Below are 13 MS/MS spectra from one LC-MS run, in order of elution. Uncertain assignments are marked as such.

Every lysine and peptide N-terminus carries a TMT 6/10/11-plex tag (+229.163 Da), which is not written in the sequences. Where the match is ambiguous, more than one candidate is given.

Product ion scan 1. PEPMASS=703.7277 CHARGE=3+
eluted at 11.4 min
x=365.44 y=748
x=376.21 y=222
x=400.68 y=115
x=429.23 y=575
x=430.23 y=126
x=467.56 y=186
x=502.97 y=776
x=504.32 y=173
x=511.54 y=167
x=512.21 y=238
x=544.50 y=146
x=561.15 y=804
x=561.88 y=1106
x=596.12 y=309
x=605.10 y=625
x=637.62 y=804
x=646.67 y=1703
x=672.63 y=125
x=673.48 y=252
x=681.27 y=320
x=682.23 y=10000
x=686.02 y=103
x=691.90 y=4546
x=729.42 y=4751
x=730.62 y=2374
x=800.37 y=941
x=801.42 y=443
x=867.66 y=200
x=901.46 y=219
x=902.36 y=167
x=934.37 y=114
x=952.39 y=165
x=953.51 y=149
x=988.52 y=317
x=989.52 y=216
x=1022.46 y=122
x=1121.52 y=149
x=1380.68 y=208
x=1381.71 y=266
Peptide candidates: {"AGAPPPSGSAVSTAPQQK": 0.90}
What each peak is:
b14-18^2 682.23
y4 729.42
b13-18^2 or b13-17^2 646.67
y5 800.37
b11^2 561.15
b10-18^2 502.97
y4^2 365.44
b3 429.23
y5 M+1 801.42
y7 988.52
b10^2 512.21
y1 376.21
y6 901.46
y7 M+1 989.52
b14 1380.68
y2 504.32
b11 1121.52
b3 M+1 430.23
b10 1022.46

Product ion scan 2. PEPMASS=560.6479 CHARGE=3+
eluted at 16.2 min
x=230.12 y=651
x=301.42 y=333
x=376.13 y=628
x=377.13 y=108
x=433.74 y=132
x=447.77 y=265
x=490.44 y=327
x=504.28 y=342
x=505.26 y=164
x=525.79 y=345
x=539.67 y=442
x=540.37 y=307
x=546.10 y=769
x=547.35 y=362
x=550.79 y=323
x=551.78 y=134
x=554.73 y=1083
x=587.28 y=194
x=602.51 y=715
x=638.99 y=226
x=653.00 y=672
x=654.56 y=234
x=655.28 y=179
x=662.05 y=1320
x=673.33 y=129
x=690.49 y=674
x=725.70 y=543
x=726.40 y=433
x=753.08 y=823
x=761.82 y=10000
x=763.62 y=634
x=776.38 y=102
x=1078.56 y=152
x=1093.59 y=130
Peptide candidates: no confident match

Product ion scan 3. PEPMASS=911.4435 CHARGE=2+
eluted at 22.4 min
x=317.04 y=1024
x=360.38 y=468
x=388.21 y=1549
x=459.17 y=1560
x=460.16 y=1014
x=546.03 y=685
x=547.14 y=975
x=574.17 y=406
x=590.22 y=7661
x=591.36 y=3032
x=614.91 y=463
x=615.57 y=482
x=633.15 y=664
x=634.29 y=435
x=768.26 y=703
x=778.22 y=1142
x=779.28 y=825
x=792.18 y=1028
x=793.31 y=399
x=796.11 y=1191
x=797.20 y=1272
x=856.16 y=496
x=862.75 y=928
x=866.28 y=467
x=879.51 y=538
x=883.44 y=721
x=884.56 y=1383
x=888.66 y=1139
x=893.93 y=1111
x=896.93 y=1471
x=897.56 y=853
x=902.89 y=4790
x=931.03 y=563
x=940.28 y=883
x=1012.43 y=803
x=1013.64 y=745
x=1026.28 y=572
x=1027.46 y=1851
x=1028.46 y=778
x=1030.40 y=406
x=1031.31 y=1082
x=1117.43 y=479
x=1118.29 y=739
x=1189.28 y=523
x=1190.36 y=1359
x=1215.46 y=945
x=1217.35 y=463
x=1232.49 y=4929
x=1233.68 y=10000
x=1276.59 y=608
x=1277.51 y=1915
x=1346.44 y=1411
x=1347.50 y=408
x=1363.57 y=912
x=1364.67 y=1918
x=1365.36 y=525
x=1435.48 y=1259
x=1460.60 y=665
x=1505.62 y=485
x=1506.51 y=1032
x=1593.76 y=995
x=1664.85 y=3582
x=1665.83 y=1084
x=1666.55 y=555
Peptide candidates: {"SAASSYSFSDLNSTR": 0.99}
What each peak is:
y5 590.22
b10 1232.49
prec-18^2 902.89
y5 M+1 591.36
b3 459.17
b2 388.21
y12-17 1346.44
b6-18 778.22
y7 792.18
b1 317.04
y12 1363.57
b8-18 1012.43
b7 883.44
a6 768.26
b5 633.15
y11 1276.59
y9 1026.28
y14 1505.62
b9 1117.43
b7-17 866.28
y12-17 M+1 1347.50
b8 1030.40
y7 M+1 793.31

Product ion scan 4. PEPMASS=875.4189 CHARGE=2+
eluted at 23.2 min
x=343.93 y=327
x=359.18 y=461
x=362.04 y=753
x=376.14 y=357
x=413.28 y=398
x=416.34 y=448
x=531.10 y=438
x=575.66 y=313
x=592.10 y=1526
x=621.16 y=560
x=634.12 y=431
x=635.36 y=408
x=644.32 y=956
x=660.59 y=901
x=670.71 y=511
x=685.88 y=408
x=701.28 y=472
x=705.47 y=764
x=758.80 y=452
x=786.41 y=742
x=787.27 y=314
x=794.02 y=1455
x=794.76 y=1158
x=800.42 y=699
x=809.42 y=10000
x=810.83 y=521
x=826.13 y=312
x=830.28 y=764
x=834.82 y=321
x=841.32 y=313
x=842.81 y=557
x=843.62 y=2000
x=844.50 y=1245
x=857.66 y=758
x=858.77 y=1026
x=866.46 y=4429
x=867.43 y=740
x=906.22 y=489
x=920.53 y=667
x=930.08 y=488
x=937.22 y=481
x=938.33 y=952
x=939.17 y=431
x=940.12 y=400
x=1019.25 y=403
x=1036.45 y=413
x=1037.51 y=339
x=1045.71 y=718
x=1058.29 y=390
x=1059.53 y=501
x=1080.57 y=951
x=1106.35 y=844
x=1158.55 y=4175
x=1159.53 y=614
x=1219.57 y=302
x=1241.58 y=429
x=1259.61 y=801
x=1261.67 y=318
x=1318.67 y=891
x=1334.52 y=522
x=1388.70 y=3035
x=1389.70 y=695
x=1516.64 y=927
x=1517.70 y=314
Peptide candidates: {"SVDLGEDNVTEQTN": 0.99}
What each peak is:
prec-18^2 866.46
b9 1158.55
b11 1388.70
y5 592.10
b4 644.32
b12 1516.64
y10 1106.35
b10 1259.61
b6 830.28
y3 362.04
b11 M+1 1389.70
b9 M+1 1159.53
y12 1334.52
b8 1059.53
b5 701.28
b2 416.34
b3 531.10
b10-18 1241.58
b12 M+1 1517.70
y11 1219.57

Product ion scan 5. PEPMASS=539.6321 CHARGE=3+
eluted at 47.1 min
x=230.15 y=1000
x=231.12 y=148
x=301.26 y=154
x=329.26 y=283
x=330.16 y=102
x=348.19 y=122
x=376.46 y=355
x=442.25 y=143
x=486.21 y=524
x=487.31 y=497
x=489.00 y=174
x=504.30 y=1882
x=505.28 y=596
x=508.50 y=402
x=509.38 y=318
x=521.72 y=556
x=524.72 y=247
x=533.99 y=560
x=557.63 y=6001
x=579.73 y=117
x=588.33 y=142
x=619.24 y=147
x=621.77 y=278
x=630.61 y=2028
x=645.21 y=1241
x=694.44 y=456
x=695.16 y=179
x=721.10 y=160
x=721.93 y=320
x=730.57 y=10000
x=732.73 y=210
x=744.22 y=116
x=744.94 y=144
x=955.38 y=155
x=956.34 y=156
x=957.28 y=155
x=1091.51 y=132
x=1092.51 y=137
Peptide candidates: {"VIQAGMFDQK and a sodium ion in place of a proton (+21.982 Da), position not fixed by the fragments": 0.40}
What each peak is:
b8^2 557.63
y2 504.30
y9^2 645.21
y2 M+1 505.28
prec-18^3 533.99
y2-18 486.21
y1 376.46
b1 329.26
y7^2 524.72

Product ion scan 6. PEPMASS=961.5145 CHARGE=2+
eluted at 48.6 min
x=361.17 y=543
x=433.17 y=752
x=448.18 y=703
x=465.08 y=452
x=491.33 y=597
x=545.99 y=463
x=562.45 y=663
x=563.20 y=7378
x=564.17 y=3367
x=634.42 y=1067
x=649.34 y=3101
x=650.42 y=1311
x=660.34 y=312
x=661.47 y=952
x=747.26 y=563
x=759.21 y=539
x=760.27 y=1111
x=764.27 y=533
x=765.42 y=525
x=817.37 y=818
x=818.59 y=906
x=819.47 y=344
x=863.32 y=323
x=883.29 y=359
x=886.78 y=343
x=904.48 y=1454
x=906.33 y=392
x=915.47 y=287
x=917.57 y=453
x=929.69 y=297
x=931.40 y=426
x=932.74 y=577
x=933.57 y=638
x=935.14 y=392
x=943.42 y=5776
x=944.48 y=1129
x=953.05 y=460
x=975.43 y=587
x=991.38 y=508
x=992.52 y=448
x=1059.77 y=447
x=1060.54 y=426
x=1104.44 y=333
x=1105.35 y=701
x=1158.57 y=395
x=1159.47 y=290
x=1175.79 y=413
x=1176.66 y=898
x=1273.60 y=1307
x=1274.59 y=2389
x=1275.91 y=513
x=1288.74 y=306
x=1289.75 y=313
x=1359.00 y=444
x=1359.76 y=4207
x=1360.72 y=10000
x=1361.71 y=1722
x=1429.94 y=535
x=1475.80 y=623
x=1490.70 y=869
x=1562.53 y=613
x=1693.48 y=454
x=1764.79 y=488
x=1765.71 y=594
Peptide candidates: {"MSN[Deamidated]ALAIQVDSEGK": 0.99}
What each peak is:
b11 1360.72
b3 563.20
y11 1359.76
b3 M+1 564.17
y4 649.34
b11 M+1 1361.71
y4 M+1 650.42
b10 1273.60
b4 634.42
b6 818.59
y2 433.17
b2 448.18
y3 562.45
b1 361.17
y5 764.27
y7 991.38
b7 931.40
b6 M+1 819.47
y8 1104.44
y6 863.32
y10 1288.74

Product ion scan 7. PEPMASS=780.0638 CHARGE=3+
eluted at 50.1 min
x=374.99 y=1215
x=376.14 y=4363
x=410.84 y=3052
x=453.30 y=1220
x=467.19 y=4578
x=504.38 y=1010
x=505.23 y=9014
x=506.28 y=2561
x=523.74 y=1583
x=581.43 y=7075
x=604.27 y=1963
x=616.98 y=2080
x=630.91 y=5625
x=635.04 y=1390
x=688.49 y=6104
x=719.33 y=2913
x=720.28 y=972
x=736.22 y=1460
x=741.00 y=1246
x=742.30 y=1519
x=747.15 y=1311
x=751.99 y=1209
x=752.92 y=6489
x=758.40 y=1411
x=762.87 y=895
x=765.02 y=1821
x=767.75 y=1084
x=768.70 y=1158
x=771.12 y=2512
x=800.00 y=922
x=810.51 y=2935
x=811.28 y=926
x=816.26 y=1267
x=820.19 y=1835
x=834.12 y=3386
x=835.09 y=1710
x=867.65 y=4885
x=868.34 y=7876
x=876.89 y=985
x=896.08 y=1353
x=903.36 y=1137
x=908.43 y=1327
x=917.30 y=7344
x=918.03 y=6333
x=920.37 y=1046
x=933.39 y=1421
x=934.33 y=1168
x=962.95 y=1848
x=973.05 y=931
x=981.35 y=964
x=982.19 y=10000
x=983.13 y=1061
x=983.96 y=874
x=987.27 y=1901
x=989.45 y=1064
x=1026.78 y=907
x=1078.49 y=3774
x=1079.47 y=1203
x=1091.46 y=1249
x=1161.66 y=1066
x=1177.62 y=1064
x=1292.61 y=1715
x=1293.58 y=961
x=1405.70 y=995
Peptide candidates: {"LD[Dehydrated]HDGAILDVDEDDVEK": 0.45, "LDHD[Dehydrated]GAILDVDEDDVEK": 0.40}
What each peak is, assuming the first:
b16^2 982.19
y2 505.23
b14^2 868.34
b15^2 917.30
b9^2 581.43
b12^2 752.92
b11^2 688.49
b10^2 630.91
b7^2 467.19
y1 376.14
y7 1078.49
b6^2 410.84
b13^2 810.51
y4 719.33
y2 M+1 506.28
y3 604.27
b6 820.19
y9 1292.61
b8^2 523.74
b7 933.39
b15-18^2 908.43
b5^2 374.99
y7 M+1 1079.47
b9 1161.66
y8 1177.62
y10 1405.70
y4 M+1 720.28
y9 M+1 1293.58
b16-18^2 973.05

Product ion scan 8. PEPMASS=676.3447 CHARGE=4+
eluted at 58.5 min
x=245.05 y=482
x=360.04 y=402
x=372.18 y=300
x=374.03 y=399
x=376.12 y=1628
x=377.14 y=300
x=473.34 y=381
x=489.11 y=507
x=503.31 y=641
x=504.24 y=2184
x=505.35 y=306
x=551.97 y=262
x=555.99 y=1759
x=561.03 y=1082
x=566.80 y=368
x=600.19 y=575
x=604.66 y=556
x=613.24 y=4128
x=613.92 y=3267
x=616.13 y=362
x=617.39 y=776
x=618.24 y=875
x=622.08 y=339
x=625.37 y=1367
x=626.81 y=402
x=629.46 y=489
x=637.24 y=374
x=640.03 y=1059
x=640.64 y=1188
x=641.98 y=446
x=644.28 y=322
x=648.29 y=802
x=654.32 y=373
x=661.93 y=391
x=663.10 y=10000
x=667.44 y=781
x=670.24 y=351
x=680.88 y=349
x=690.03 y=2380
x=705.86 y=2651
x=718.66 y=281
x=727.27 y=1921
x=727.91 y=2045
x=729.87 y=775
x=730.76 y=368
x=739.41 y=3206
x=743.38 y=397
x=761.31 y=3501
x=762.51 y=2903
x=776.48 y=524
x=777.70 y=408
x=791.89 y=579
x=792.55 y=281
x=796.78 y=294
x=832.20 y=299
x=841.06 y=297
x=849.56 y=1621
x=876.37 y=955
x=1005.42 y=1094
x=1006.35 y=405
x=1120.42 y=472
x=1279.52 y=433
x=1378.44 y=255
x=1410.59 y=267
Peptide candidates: {"DSETVDEDEEVDPALTVGT[Dehydrated]IK": 0.55, "DSETVDEDEEVDPALT[Dehydrated]VGTIK": 0.30}
What each peak is, assuming the first:
y11^2 663.10
y10^2 613.24
b5 761.31
b11^2 739.41
b10^2 690.03
y12^2 727.91
y9^2 555.99
y1 376.12
y14^2 849.56
b9^2 625.37
b7 1005.42
b8^2 or b3 561.03
b6 876.37
y13^2 791.89
y4 629.46
b8 1120.42
b7 M+1 1006.35
b5-18 743.38
b4-18 644.28
y1 M+1 377.14
b12^2 796.78
b10 1378.44

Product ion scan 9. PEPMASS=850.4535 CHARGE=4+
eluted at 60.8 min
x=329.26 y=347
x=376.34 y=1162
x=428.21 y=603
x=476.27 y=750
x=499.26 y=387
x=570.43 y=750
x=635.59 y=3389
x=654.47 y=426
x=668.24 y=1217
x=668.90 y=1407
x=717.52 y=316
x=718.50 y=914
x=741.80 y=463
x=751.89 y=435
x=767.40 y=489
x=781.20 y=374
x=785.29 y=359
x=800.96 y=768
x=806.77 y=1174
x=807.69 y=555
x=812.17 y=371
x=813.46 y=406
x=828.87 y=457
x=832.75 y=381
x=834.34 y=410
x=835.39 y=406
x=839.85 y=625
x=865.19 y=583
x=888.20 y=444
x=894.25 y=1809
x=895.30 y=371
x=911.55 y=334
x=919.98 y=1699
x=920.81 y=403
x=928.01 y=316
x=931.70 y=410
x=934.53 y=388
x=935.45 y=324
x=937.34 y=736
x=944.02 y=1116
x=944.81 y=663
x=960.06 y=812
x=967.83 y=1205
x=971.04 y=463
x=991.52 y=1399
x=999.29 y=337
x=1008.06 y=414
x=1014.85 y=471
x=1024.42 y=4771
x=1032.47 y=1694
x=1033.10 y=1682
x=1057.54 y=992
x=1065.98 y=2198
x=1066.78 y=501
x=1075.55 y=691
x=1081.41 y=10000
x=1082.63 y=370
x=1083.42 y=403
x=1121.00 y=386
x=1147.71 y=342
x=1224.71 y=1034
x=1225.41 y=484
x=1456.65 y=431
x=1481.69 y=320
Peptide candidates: {"VVAAPQRPGTEPQPEMPDTVLQSETLK, carrying a sodium ion in place of a proton (+21.982 Da) at an undetermined site": 0.90}
What each peak is:
y26^3 1024.42
y9^2 635.59
b18^2 1065.98
b15^2 894.25
y14^2 919.98
y16^2 1032.47
y25^3 991.52
b11^2 668.24
y24^3 967.83
y12^2 806.77
y1 376.34
y23^3 944.02
y20^2 1224.71
b7^2 476.27
b4 570.43
b2 428.21
b17^2 1008.06
b7-17 934.53
b3 499.26
b13^2 781.20
b1 329.26
y18^2 1147.71
y11 1481.69

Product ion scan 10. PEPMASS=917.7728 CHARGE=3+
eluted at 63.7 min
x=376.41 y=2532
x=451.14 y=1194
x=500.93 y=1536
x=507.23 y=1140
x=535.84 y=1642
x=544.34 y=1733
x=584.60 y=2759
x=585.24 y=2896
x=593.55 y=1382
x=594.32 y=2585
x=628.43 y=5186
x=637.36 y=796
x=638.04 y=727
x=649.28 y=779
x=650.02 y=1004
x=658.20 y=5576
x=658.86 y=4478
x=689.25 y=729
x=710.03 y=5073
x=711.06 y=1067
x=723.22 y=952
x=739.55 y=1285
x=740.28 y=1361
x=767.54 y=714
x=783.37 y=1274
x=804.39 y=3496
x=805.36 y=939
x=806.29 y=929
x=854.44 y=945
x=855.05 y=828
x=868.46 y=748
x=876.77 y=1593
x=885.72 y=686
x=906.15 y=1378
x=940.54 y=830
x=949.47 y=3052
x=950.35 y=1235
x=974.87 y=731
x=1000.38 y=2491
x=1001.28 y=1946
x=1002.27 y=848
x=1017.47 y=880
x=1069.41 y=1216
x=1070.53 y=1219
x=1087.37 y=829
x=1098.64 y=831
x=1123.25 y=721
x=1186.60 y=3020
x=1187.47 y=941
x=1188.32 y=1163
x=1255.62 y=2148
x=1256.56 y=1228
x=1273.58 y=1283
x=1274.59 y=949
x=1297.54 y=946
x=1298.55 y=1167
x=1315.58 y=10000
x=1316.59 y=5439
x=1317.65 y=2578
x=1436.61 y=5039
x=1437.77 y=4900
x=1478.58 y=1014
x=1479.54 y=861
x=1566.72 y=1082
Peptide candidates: {"QEAMDPVSVSYPSNYMESMK": 0.99}
What each peak is:
y9 1315.58
y9^2 658.20
y9 M+1 1316.59
b10-18^2 628.43
b11-18^2 710.03
b11 1436.61
b11 M+1 1437.77
b5 804.39
b15^2 949.47
b9 1186.60
y3 594.32
b7 1000.38
b10-18 1255.62
b7 M+1 1001.28
b8^2 544.34
y13^2 876.77
y10^2 740.28
b10 1273.58
y11^2 783.37
b10-18 M+1 1256.56
b8-17 or b17-18^2 1070.53
b8-18 1069.41
y9-17 1298.55
y2 507.23
y10 1478.58
y4 723.22
b10 M+1 1274.59
y9-18 1297.54
y5 854.44
b9 M+1 1187.47
b5 M+1 805.36
y6 1017.47
y10 M+1 1479.54
b15-18^2 940.54
b8 1087.37
b10^2 637.36
y9-18^2 649.28
y15^2 974.87
b4 689.25
b18^2 1123.25
b12^2 767.54

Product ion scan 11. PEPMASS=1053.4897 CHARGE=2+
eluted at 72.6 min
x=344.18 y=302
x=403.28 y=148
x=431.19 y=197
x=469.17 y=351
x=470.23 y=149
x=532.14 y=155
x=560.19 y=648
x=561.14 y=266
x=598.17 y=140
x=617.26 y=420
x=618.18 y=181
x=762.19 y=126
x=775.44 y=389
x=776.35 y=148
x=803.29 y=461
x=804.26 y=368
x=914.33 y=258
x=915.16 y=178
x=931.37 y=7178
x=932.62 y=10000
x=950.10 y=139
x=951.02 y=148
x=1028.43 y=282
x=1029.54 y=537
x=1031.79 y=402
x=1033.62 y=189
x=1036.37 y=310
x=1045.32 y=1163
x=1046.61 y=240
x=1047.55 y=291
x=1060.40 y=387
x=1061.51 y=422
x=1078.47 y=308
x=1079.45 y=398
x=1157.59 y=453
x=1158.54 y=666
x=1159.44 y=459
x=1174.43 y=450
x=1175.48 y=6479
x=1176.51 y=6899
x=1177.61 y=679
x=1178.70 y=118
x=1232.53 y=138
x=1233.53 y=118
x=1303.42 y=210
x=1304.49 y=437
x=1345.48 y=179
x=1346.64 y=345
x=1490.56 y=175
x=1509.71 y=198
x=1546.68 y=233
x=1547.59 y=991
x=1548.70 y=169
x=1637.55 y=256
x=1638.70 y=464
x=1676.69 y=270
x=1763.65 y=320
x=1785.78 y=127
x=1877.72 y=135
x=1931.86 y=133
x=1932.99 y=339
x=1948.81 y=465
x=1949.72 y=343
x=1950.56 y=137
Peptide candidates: {"NSEGWEQN[Deamidated]GLYEFFR": 0.99}
What each peak is:
y7 931.37
b8 1175.48
prec-17^2 1045.32
b8-17 1158.54
b3 560.19
b5 803.29
b8-17 M+1 1159.44
y9 1174.43
b4 617.26
a5 775.44
b7 1060.40
y3 469.17
b1 344.18
y8-18 1028.43
b3 M+1 561.14
b12 1637.55
y12 1546.68
y10 1303.42
b2 431.19
b4 M+1 618.18
b11-18 1490.56
y3 M+1 470.23
y4 598.17
b9 1232.53
b14 1931.86
b9 M+1 1233.53

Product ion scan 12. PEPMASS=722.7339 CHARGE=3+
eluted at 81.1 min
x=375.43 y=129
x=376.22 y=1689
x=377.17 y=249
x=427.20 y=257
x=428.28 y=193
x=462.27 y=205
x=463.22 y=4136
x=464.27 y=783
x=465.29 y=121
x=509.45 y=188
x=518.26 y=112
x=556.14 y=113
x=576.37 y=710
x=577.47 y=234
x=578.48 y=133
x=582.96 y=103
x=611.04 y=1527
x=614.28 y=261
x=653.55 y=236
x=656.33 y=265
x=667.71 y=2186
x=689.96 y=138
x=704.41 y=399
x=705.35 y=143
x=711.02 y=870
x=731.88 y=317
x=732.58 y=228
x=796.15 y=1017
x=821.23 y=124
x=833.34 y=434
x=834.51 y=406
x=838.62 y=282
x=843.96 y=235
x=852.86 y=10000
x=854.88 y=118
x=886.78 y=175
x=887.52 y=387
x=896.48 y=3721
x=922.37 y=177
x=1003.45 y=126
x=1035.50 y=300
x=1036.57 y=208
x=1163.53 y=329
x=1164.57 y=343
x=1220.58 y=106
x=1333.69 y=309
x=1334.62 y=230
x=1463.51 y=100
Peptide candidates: {"MLTDMTLQGIEQISK": 0.99}
What each peak is:
b13^2 852.86
y2 463.22
b10^2 667.71
y1 376.22
b9^2 611.04
b12^2 or y12^2 796.15
y2 M+1 464.27
y3 576.37
y5 833.34
y4 704.41
b8 1163.53
b11^2 731.88
b10 1333.69
b7 1035.50
y1 M+1 377.17
y3 M+1 577.47
b10 M+1 1334.62
b7 M+1 1036.57
b6 922.37
y4 M+1 705.35
b9 1220.58

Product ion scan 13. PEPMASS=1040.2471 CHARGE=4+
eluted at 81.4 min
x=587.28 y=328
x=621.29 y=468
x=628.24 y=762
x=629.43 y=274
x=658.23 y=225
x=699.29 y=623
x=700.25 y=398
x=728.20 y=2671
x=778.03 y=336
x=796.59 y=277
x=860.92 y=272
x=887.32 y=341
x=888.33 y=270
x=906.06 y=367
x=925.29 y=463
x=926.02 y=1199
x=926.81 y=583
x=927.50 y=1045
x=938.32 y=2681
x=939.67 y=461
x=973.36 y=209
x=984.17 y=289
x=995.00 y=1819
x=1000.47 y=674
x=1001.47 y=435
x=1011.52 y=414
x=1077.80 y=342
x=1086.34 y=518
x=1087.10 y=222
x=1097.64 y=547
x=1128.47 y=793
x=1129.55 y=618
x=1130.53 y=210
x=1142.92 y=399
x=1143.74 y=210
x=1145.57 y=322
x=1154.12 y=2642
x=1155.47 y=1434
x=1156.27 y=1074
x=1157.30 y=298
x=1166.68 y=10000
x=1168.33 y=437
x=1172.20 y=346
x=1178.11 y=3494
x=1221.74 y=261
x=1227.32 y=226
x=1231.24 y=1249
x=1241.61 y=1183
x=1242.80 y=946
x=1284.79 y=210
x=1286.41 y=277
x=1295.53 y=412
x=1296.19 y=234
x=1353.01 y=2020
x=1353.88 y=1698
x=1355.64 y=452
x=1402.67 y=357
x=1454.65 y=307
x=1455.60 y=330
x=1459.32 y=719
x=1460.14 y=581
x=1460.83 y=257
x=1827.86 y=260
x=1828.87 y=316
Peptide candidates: {"VEEADGGLQINVDEEPFVLPPAGEMEQDAQAPDLQR with a sodium ion in place of a proton (+21.982 Da) (unlocalised)": 0.40}
What each peak is:
y17^2 938.32
y24^2 1353.01
b10 1241.61
b10 M+1 1242.80
b9 1128.47
y5 628.24
y26^2 1459.32
b8 1000.47
y6 699.29
b9 M+1 1129.55
b11 1355.64
b8 M+1 1001.47
b7 887.32
b12 M+1 1455.60
b3 587.28
b15 M+1 1828.87
b12 1454.65
y5 M+1 629.43
b15 1827.86
b4 658.23

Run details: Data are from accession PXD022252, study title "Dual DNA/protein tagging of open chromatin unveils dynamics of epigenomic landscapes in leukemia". Biological source: Homo sapiens. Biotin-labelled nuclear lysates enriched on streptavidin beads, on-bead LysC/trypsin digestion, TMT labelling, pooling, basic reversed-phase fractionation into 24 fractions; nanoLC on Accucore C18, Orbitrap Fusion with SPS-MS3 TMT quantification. Sample details: material: nuclear lysate; extract: streptavidin enrichment of biotin-tagged chromatin proteins. Proteolysis was carried out with trypsin. For these measurements the instrument was LTQ Orbitrap and fragmentation was done by CID. Expect fragment mass errors of up to 0.5 m/z.